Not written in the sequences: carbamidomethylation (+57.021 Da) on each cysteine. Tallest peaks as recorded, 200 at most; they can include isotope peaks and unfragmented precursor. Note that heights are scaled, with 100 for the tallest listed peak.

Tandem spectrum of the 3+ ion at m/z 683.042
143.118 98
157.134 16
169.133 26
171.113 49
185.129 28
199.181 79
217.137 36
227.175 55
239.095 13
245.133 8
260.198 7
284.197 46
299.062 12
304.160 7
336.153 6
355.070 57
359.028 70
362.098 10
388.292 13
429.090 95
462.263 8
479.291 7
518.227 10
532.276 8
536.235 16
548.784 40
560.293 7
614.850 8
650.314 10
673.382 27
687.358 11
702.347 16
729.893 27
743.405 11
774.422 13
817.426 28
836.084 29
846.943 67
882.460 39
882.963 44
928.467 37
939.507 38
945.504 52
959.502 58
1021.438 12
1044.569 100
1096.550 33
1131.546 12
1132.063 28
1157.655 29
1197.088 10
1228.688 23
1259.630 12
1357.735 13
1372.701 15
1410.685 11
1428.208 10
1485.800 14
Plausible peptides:
1) GILASFTEAIVQEANDKLK, probability 0.99
Theoretical neutral mass: 2046.0997 Da | Intensity explained: 40% | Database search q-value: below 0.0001 | Precursor neutral mass: 2046.104 Da
Labelled peaks: 1044.569 y9; 143.118 a2; 846.943 y15^2; 945.504 y8; 171.113 b2; 284.197 b3; 882.963 y16^2 M+1; 882.460 y16^2; 928.467 y8-NH3; 1157.655 y10; 729.893 y13^2; 1228.688 y11; 388.292 y3; 1357.735 y12; 614.850 y11^2; 260.198 y2; 336.153 internal SFT

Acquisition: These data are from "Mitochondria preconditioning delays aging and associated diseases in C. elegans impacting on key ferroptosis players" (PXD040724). This sample is of Caenorhabditis elegans origin. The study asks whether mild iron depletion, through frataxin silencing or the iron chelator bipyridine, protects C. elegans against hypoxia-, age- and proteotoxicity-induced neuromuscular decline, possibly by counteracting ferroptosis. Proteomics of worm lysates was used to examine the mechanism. Sample conditions: material: whole worms; extract: tryptic digest of worm lysate. Cleaved with trypsin. Instrument | Q Exactive.